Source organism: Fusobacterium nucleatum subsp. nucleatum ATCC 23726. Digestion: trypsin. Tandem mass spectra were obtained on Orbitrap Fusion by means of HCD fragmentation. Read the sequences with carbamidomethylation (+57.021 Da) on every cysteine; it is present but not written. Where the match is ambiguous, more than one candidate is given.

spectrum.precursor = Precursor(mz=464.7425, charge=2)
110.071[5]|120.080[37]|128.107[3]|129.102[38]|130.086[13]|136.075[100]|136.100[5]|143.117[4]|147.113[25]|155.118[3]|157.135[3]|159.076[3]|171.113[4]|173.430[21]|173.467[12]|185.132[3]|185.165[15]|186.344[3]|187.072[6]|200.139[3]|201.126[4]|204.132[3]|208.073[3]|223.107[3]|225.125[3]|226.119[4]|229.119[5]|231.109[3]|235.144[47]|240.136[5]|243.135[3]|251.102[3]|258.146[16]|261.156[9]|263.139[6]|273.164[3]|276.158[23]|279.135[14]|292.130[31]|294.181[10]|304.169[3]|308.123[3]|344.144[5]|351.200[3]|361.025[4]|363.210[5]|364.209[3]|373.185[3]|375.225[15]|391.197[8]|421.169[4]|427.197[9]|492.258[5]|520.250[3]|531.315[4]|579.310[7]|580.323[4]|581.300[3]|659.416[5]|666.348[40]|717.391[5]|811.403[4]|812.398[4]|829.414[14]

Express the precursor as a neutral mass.
Computed: 927.470 Da. Method: (m/z − 1.00728) × 2.

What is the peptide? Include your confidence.
1. VYSGFVEK: confident, 99%

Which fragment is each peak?
imm(F) 120.08
y1-H2O 129.10
y1-NH3 130.09
imm(Y) 136.08
y1 147.11
internal VE-CO 201.13
internal YS-CO 223.11
internal VE 229.12
a2 235.14
internal YS 251.10
y2-H2O 258.15
b2 263.14
y2 276.16
internal SGF 292.13
internal GFV 304.17
internal YSG 308.12
y3 375.23
internal SGFV 391.20
y5 579.31
y6 666.35
y7-H2O 811.40
y7-NH3 812.40
y7 829.41

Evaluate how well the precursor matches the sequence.
m/z (calc) = 464.7424; error = +0.3 ppm.

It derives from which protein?
Elongation factor G (fusA, Q8R602), residues 332 to 339.